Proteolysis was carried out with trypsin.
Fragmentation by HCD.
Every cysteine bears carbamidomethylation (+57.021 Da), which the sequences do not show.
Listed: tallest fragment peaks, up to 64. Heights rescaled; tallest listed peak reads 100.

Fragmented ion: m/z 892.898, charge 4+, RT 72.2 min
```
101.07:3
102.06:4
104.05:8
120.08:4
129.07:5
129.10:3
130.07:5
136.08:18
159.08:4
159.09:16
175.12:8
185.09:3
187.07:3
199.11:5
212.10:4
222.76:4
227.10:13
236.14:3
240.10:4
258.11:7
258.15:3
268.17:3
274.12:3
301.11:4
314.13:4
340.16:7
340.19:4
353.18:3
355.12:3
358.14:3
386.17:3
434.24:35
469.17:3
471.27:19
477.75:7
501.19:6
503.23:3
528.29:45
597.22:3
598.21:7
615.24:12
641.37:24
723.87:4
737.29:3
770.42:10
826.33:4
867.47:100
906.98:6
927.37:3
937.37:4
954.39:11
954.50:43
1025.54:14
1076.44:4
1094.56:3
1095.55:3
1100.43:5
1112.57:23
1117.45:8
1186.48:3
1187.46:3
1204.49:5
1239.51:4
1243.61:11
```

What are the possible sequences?
1. GAEQDNPNQYSWGENYAGSSGLMSASPELGPAQR (secure)

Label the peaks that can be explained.
y8: 867.47
y5: 528.29
y9: 954.50
y8++: 434.24
y6: 641.37
y11: 1112.57
y4: 471.27
imm Y: 136.08
imm W: 159.09
y10: 1025.54
int. PE: 227.10
b6: 615.24
b9: 954.39
y12: 1243.61
y7: 770.42
y1: 175.12
b10: 1117.45
imm M: 104.05
y9++: 477.75
b3: 258.11
b6-NH3: 598.21
int. PNQ: 340.16
b5: 501.19
int. PE-CO: 199.11
b10-NH3: 1100.43
b11: 1204.49
b2: 129.07
int. SA: 159.08
b9-NH3: 937.37
int. GEN: 301.11
int. SPE: 314.13
b8: 826.33
b3-H2O: 240.10
imm E: 102.06
int. PEL: 340.19
int. NP: 212.10
y11-NH3: 1095.55
y11-H2O: 1094.56
int. QDN: 358.14
int. PNQY: 503.23
b11-NH3: 1187.46
a2: 101.07
int. SGL: 258.15
b4: 386.17
int. SW: 274.12
int. LGP: 268.17
y4++: 236.14
b6-H2O: 597.22
int. GE: 187.07
int. SP: 185.09
b11-H2O: 1186.48

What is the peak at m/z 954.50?
The m/z 954.50 peak is y9, meaning the last 9 residues (SPELGPAQR), charge 1+.

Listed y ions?
y1, y4, y5, y6, y7, y8, y9, y10, y11 and y12.

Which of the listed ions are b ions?
b2, b3, b4, b5, b6, b8, b9, b10 and b11.

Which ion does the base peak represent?
m/z 867.47 is y8: the last 8 residues (PELGPAQR), charge 1+.